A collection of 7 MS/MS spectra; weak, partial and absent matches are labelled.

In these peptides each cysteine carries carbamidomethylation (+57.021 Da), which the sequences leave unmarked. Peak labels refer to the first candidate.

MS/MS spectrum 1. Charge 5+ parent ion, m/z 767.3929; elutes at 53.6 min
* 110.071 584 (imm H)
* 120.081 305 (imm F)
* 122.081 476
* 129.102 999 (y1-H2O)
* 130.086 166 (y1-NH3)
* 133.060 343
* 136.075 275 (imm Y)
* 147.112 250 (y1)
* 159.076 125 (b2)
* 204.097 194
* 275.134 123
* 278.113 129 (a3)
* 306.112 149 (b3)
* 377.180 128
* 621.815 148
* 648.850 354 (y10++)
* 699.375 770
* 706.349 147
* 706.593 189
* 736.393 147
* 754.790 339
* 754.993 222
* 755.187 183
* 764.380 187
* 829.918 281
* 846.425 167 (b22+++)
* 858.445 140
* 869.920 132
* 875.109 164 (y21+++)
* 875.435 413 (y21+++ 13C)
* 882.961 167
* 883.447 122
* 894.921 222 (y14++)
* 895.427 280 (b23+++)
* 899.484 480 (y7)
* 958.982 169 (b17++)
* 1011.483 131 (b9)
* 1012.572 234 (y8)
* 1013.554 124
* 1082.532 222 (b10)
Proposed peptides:
* TGM[+15.9949]VIHQVEAKPSVYFIKFDDDFHIYVYDLVK (0.90)
Error: +1.5 ppm
Matched intensity: 56%
Measured neutral mass: 3831.928 Da

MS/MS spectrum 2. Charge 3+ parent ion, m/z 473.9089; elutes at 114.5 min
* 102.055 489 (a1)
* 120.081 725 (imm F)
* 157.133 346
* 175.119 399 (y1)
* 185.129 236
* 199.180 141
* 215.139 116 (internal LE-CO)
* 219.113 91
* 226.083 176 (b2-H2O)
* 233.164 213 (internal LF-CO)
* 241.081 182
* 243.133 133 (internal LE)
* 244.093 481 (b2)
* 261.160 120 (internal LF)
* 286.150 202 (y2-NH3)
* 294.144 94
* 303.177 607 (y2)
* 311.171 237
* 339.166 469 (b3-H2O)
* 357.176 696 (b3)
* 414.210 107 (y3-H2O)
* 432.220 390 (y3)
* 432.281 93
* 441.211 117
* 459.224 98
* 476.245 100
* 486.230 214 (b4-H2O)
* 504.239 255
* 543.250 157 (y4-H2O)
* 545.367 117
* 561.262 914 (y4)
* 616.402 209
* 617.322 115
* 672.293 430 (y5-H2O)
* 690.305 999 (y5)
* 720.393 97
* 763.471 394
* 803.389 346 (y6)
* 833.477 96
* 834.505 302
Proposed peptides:
* ENLFILEEEQR (0.99)
Error: +0.5 ppm
Matched intensity: 72%
Source protein: Formimidoyltransferase-cyclodeaminase (FTCD, O95954)
Measured neutral mass: 1418.705 Da

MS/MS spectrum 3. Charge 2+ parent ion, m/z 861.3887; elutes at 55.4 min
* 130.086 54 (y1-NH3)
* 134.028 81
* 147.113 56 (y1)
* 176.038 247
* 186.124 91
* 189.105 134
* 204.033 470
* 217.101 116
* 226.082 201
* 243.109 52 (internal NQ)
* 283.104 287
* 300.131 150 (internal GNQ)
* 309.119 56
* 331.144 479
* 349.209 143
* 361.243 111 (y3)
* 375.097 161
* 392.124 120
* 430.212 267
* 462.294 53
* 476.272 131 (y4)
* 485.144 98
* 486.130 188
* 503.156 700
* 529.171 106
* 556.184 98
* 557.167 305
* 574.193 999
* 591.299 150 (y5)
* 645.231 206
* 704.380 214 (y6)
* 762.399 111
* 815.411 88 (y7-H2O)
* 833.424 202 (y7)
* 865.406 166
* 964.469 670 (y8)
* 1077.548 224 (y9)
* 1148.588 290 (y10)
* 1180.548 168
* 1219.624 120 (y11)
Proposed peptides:
* [+43.0058]-CGNQAAIMELDDTLK (0.90)
Error: -7.6 ppm
Matched intensity: 29%
Measured neutral mass: 1720.763 Da

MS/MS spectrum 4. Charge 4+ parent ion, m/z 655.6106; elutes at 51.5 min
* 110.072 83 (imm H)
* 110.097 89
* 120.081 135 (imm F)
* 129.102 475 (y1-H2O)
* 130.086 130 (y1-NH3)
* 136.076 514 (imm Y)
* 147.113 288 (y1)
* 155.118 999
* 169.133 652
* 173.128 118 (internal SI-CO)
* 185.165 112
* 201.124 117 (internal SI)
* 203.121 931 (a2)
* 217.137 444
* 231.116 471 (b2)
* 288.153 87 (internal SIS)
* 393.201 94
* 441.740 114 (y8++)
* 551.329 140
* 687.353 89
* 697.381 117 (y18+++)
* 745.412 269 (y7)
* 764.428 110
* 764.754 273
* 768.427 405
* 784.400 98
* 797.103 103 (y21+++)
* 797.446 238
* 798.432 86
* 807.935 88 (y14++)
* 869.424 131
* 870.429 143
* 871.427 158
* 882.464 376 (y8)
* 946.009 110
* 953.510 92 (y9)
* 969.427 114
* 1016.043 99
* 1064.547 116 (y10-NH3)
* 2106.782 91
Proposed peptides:
* VMVSISLKFYKELQAHGADELLK (0.90)
Error: -0.3 ppm
Matched intensity: 50%
Source protein: Actin-related protein 2/3 complex subunit 2 (ARPC2, O15144)
Measured neutral mass: 2618.413 Da

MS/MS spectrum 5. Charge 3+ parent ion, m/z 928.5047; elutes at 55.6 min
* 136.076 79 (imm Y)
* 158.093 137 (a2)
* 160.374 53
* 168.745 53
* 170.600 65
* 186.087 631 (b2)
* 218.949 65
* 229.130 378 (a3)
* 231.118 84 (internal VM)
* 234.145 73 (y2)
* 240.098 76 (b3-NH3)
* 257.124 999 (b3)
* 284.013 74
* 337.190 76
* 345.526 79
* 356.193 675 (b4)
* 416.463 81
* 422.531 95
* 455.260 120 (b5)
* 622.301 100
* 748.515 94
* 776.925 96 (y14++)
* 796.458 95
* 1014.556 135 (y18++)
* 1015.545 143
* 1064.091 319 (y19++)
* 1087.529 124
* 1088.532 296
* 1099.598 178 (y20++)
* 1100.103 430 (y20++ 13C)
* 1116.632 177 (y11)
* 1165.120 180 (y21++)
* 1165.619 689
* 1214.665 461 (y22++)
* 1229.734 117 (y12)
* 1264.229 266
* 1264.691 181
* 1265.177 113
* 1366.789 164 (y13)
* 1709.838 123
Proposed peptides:
* NAAVVMAVAQLYWHISPKSEAGIISK (0.90)
Error: +3.0 ppm
Matched intensity: 66%
Source protein: AP-3 complex subunit beta-1 (AP3B1, O00203)
Measured neutral mass: 2782.492 Da

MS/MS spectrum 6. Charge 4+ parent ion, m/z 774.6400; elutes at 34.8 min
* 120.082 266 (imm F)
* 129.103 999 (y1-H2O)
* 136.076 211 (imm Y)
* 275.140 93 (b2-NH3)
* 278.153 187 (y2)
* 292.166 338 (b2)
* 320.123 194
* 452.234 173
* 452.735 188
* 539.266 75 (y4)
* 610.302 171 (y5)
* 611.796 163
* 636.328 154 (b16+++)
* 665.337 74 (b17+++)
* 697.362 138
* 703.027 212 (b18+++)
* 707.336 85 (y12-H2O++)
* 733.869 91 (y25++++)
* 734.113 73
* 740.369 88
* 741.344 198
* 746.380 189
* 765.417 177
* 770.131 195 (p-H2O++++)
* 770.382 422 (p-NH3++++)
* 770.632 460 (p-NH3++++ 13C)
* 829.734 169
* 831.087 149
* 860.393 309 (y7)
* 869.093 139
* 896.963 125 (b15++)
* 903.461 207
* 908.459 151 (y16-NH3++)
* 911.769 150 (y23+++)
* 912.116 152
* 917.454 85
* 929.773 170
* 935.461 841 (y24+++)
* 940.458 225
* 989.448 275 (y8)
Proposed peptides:
* YKAEDEKQRDKVSSKNSLESYAFNMK (0.90)
Error: +9.0 ppm
Matched intensity: 67%
Source protein: Heat shock cognate 71 kDa protein (HSPA8, P11142)
Measured neutral mass: 3094.531 Da

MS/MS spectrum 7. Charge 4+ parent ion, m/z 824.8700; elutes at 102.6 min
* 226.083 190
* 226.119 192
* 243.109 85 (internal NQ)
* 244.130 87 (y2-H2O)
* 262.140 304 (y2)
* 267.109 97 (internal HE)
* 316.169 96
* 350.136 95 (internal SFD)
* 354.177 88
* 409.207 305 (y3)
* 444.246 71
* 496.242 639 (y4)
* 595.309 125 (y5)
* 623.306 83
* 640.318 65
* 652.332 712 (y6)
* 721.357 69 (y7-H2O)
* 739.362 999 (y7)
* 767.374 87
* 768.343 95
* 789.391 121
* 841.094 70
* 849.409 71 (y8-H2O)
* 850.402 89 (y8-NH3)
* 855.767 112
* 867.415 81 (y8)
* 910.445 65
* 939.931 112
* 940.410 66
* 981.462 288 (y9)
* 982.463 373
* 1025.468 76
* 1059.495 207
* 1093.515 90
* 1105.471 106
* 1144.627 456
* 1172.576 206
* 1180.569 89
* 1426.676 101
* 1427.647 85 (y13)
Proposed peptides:
* [+42.0106]-MTVAHM[+15.9949]WFDNQIHEADTTENQSGVSFDK (0.80)
* [+42.0106]-M[+15.9949]TVAHMWFDNQIHEADTTENQSGVSFDK (0.10)
Source protein: Sodium/potassium-transporting ATPase subunit alpha-1 (ATP1A1, P05023)
Measured neutral mass: 3295.451 Da

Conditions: The sample derives from Homo sapiens. For digestion, trypsin was used. Acquired with HCD fragmentation.